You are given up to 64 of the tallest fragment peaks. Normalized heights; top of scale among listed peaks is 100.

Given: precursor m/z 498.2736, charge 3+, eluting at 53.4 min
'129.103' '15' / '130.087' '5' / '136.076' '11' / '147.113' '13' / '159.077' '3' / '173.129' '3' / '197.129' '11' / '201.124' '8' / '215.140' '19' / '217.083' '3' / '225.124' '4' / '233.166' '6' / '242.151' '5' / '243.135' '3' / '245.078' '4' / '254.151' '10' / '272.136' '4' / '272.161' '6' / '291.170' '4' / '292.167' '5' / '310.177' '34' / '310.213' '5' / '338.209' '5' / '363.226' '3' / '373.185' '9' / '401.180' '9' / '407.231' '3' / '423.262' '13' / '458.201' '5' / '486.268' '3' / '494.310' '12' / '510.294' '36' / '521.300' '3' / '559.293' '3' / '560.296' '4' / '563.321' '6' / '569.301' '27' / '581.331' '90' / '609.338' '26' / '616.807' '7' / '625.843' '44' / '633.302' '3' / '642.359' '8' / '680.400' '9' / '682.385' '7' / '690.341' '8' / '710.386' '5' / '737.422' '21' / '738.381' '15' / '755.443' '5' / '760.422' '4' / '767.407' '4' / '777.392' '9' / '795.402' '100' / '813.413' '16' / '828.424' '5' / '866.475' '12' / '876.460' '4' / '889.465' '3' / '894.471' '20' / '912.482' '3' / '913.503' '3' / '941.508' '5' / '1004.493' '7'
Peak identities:
y1-H2O: 129.103
y1-NH3: 130.087
imm Y: 136.076
y1: 147.113
int. AS: 159.077
int. SL-CO: 173.129
int. SL: 201.124
a2: 215.140
int. DE-CO: 217.083
b2-H2O: 225.124
b2: 243.135
int. DE: 245.078
int. ASL-H2O: 254.151
int. RD: 272.136
int. ASL: 272.161
y5^2: 291.170
y2-H2O: 292.167
y2: 310.177
b3-H2O: 338.209
int. RDE: 401.180
y3: 423.262
int. RDEG: 458.201
b4-H2O: 494.310
y4: 510.294
y10-H2O^2: 560.296
y5-H2O: 563.321
y10^2: 569.301
y5: 581.331
b5-H2O: 609.338
y11^2: 625.843
y6: 680.400
y12^2: 682.385
y7: 737.422
b6-H2O: 738.381
b7-H2O: 795.402
b7: 813.413
b8-H2O: 894.471
b8: 912.482
Rank 1: ELIRDEGVASLYK (very strong, 99%)
Theoretical neutral mass: 1491.7933 Da
Precursor mass error: +3.8 ppm
Share of listed intensity explained: 82%
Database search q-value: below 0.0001
Measured neutral mass: 1491.799 Da
Stretches of unproven order: R4-E6

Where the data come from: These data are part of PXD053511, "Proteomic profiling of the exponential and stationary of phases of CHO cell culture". The analysed material came from Cricetulus griseus. Sample conditions: strain: CHO-K1GS (non-antibody producing); material: cell pellet; medium: CD FortiCHO with 4 mM L-glutamine; treatment: cycloheximide before harvest; dose: 100 µg/ml for 5 min; time: 96 h (exponential phase). The proteins had been digested by trypsin. The peptide ions were fragmented by HCD; the mass spectrometer was Orbitrap Eclipse.